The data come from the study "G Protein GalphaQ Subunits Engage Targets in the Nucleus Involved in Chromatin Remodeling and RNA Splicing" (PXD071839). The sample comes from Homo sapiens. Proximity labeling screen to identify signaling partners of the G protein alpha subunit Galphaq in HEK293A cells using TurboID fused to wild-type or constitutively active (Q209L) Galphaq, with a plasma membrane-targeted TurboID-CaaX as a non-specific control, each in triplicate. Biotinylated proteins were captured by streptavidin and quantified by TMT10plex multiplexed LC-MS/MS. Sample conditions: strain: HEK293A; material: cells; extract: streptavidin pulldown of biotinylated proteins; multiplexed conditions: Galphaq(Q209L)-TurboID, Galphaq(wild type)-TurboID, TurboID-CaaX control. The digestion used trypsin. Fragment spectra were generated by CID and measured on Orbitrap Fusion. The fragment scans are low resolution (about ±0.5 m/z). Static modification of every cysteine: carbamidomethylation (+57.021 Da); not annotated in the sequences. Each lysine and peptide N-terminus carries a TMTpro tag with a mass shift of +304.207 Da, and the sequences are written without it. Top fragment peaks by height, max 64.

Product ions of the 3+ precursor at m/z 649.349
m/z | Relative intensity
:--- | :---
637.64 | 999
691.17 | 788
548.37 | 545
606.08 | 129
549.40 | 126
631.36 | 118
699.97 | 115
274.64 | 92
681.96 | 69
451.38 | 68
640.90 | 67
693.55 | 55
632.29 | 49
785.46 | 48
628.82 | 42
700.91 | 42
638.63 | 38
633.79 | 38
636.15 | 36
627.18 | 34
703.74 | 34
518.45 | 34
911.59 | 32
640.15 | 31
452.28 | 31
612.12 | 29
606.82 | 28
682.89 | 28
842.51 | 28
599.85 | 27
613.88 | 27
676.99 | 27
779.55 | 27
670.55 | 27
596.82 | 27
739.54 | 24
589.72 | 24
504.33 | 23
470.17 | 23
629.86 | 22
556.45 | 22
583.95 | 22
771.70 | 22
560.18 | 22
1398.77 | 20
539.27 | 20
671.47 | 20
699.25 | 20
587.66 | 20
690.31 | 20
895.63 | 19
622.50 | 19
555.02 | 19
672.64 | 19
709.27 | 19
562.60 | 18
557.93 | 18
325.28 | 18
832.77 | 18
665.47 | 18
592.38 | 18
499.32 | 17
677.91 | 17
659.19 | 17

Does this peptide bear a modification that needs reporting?
The answer is no.

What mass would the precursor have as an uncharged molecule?
Using (m/z − 1.00728) × 3, the mass is 1945.025 Da.

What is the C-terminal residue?
K, that is, lysine.

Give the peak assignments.
y1 +K = 451.38 | y2 +P = 548.37 | y2^2 = 274.64 | y7^2 = 518.45 | b2 +FS = 539.27 | b6 = 911.59 | b9^2 +PDS = 606.08 | b11 +ST = 1398.77 | b11^2 = 699.97 | y3-H2O = 631.36 | b9-H2O^2 = 596.82 | b11-H2O^2 = 691.17 | y2 iso1 = 549.40 | y3-H2O iso1 = 632.29

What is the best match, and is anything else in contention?
1) FSIGDSPDSSTPK: near certain

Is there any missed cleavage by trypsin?
No site was missed.